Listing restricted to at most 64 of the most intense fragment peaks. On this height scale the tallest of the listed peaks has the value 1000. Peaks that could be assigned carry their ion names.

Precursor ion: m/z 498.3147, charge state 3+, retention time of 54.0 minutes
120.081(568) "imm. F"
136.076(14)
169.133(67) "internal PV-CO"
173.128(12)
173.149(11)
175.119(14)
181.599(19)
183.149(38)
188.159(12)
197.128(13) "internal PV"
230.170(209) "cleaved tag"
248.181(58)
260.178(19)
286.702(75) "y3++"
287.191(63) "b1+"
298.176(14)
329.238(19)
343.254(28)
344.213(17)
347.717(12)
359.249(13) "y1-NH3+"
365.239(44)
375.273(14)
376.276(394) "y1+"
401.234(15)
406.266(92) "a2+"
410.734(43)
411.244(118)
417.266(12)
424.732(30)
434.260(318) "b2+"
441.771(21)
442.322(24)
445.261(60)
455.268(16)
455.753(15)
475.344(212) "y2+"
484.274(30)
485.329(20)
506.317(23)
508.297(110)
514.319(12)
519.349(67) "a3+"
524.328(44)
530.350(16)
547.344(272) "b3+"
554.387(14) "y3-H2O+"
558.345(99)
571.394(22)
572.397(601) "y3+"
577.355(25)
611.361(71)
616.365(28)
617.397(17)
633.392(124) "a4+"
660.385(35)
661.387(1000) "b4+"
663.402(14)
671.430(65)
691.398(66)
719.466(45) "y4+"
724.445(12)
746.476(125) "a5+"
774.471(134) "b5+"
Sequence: [TMT6plex]-GFINIFPVK[TMT6plex]
Estimated confidence: 99%
Modifications: a TMT 6/10/11-plex tag on the N-terminus and a TMT 6/10/11-plex tag on K9; Elemental formula: C68[13C]8H119N13[15N]2O15; Calculated monoisotopic mass: 1491.9219 Da; Precursor mass error: +0.2 ppm; Share of listed intensity explained: 76%; Protein match: Mast/stem cell growth factor receptor (Kit, Q63116); Location: 313-321; Taxon: Rattus norvegicus; Observed mass: 1491.922 Da

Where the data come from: Species of origin: Rattus norvegicus. Recorded for this sample: material: whole brain. The protein sample was treated with trypsin for digestion. Peptides were fragmented with HCD and the spectra were recorded on Orbitrap Fusion.